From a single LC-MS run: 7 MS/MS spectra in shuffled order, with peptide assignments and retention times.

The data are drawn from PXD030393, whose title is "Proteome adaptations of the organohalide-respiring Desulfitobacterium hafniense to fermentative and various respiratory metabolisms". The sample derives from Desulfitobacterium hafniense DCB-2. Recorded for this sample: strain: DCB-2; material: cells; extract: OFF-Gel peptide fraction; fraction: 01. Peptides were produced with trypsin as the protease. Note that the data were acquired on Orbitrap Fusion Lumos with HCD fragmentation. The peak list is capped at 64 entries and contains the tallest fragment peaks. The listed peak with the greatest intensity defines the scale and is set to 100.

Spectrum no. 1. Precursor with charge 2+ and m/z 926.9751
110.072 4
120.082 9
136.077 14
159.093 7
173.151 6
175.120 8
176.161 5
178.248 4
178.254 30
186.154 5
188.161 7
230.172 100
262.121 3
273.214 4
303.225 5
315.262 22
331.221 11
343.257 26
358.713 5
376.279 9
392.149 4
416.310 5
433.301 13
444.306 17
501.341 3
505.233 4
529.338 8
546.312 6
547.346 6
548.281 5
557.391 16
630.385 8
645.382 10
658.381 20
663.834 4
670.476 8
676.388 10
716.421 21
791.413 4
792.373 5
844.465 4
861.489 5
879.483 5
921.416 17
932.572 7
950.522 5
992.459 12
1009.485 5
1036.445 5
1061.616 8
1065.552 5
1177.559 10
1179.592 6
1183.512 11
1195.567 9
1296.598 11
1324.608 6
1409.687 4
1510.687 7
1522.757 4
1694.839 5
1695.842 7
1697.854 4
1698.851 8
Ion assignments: y1 376.279, y2 433.301, y3 547.346, y4 676.388, y5 791.413, y6 1009.485, y7 1195.567, y8 1324.608, y9 1510.687, b1 343.257, b2 529.338, b3 658.381, b4 844.465, b6 1177.559, y6-NH3 992.459, a1 315.262, a2 501.341, a3 630.385, imm(W) 159.093, intact tag 230.172
Likeliest peptide: [TMT6plex]-IWEWW[Dioxidation]DENGK[TMT6plex]
Match confidence: highly likely
Elution time: 109.3 minutes

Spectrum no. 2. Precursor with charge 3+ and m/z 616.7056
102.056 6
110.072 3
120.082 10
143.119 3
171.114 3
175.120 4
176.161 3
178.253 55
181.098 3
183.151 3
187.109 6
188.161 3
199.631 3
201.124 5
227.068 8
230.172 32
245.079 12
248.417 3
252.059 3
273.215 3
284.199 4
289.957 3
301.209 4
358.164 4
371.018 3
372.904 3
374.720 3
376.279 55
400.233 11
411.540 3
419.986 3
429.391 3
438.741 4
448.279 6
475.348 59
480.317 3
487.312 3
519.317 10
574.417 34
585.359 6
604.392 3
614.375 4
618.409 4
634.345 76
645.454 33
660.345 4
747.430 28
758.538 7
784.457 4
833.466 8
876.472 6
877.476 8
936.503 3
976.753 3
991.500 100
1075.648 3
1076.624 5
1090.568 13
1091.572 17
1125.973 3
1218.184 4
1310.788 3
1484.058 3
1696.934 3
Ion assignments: y1 376.279, y2 475.348, y3 574.417, y4 645.454, y5 758.538, b1 301.209, b2 448.279, b3 519.317, b4 634.345, b5 747.430, b6 876.472, b7 991.500, b8 1090.568, a1 273.215, internal AV-CO 143.119, internal AV 171.114, internal ED-H2O 227.068, internal ED 245.079, internal VLA 284.199, internal DIE 358.164, imm(E) 102.056, imm(F) 120.082, intact tag 230.172, b8 iso1 1091.572
Likeliest peptide: [TMT6plex]-AFADIEDVLAVVK[TMT6plex]
Match confidence: almost certain
Elution time: 125.8 minutes

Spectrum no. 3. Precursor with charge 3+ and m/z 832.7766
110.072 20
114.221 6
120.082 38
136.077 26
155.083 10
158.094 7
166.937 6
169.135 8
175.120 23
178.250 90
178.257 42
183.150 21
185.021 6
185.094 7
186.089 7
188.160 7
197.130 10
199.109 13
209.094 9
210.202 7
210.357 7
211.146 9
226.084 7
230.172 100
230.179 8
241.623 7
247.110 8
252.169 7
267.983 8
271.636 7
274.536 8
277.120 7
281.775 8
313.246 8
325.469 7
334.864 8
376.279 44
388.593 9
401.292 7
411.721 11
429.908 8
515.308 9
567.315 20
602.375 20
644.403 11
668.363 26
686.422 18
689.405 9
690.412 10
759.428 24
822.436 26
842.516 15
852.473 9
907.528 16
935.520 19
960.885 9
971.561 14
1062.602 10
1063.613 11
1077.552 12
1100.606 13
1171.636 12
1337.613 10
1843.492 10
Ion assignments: y1 175.120, y3 401.292, y6 686.422, y8 842.516, y9 971.561, y10 1100.606, y11 1171.636, b3 567.315, b4 668.363, b6 822.436, b6^2 411.721, b7 935.520, y1-NH3 158.094, a7 907.528, imm(H) 110.072, imm(F) 120.082, intact tag 230.172
Likeliest peptide: [TMT6plex]-HAETPGIFENAEEGVVGEIIR
Match confidence: almost certain
Elution time: 102.3 minutes

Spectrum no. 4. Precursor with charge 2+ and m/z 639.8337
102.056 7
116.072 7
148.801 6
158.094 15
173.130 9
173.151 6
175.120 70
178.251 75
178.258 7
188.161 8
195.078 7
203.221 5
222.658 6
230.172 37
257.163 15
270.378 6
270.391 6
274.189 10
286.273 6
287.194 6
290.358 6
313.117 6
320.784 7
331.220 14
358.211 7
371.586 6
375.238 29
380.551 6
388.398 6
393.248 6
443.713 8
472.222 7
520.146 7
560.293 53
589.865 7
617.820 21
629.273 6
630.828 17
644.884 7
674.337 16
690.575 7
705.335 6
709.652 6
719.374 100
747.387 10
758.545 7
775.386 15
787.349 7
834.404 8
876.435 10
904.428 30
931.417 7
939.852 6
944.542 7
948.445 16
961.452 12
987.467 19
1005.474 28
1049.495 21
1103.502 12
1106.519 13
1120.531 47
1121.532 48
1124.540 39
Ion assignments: y1 175.120, y2 274.189, y3 375.238, y7 719.374, y8 834.404, y9 948.445, b1 331.220, b3 560.293, b5 674.337, b6 775.386, b7 904.428, b8 1005.474, y1-NH3 158.094, y2-NH3 257.163, y3-NH3 358.211, y9-NH3 931.417, b8-H2O 987.467, a6 747.387, a7 876.435, prec-H2O^2 630.828, imm(E) 102.056, intact tag 230.172
Likeliest peptide: [TMT6plex]-TNN[Deamidated]GGTETVR
Match confidence: almost certain
Elution time: 42.6 minutes

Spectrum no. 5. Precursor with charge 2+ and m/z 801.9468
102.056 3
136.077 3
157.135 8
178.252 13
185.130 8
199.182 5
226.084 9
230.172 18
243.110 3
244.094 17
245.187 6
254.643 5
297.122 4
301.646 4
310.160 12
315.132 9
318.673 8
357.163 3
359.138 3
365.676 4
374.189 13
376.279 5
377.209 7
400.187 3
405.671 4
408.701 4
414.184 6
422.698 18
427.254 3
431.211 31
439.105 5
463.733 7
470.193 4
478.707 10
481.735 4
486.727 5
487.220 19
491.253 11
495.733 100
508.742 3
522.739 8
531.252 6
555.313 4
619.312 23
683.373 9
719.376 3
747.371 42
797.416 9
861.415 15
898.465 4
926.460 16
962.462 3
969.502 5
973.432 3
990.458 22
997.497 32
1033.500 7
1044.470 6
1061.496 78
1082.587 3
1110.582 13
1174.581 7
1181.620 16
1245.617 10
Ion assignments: y2 245.187, b1 377.209, b2 491.253, b3 619.312, b4 747.371, b5 861.415, b6 990.458, b7 1061.496, b8 1174.581, b9 1245.617, b2-CH4SO 427.254, b3-CH4SO 555.313, b4-CH4SO 683.373, b5-CH4SO 797.416, b6-CH4SO 926.460, b6-NH3 973.432, b7-CH4SO 997.497, b7-NH3 1044.470, b8-CH4SO 1110.582, b9-CH4SO 1181.620, a4 719.376, a6 962.462, a7 1033.500, internal NEA-H2O 297.122, internal NEA 315.132, imm(E) 102.056, intact tag 230.172
Likeliest peptide: [TMT6plex]-M[Oxidation]NQQNEAIAILL
Match confidence: almost certain
Elution time: 113.9 minutes

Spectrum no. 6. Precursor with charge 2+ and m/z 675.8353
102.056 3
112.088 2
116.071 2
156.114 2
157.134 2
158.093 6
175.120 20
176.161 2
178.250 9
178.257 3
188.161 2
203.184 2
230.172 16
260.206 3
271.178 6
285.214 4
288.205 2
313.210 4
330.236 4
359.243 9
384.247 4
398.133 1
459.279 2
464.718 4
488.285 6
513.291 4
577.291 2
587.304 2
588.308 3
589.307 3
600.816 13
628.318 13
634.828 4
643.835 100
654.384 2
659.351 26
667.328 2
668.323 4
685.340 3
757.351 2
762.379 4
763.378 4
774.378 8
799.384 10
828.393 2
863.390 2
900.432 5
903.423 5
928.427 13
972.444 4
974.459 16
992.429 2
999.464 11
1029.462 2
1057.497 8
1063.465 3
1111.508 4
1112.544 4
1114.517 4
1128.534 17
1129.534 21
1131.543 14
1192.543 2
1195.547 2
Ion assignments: y1 175.120, y2 288.205, y3 359.243, y4 488.285, y6 659.351, y7 774.378, y8 903.423, y9 974.459, b3 577.291, b6 863.390, b7 992.429, b8 1063.465, y1-NH3 158.093, y2-NH3 271.178, y7-NH3 757.351, b2-CH4SO 384.247, b3-CH4SO 513.291, b4-CH4SO 628.318, b5-CH4SO 685.340, b6-CH4SO 799.384, b7-CH4SO 928.427, b8-CH4SO 999.464, b9-CH4SO 1112.544, prec-CH4SO^2 643.835, prec-NH3^2 667.328, imm(E) 102.056, imm(R-NH3) 112.088, intact tag 230.172
Likeliest peptide: [TMT6plex]-M[Oxidation]AEN[Deamidated]GNEALR
Match confidence: highly likely
Elution time: 50.1 minutes

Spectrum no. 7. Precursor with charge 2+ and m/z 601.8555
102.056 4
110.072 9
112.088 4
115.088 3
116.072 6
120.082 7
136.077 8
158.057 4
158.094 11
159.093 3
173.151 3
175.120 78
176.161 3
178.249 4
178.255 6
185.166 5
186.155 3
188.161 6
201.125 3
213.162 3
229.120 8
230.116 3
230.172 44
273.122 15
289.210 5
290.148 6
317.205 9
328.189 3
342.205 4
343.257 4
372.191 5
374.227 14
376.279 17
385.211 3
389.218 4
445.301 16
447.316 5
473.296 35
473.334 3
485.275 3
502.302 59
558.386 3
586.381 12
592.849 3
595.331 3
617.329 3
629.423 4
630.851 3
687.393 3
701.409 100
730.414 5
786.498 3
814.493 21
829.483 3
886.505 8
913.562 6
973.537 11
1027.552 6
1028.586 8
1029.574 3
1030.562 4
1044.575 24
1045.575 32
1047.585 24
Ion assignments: y1 175.120, y2 290.148, y3 389.218, y4 502.302, y5 617.329, y6 730.414, y7 829.483, y8 886.505, b1 317.205, b2 374.227, b3 473.296, b4 586.381, b5 701.409, b6 814.493, b7 913.562, b8 1028.586, y1-NH3 158.094, y2-NH3 273.122, y3-NH3 372.191, y4-NH3 485.275, a1 289.210, a3 445.301, a4 558.386, a6 786.498, prec-H2O^2 592.849, internal VI-CO 185.166, internal ID-CO 201.125, internal VI 213.162, internal ID 229.120, internal VID 328.189, internal IDL 342.205, internal GVID 385.211, imm(R-NH3) 112.088, intact tag 230.172
Likeliest peptide: [TMT6plex]-SGVIDLVDR
Match confidence: almost certain
Elution time: 84.7 minutes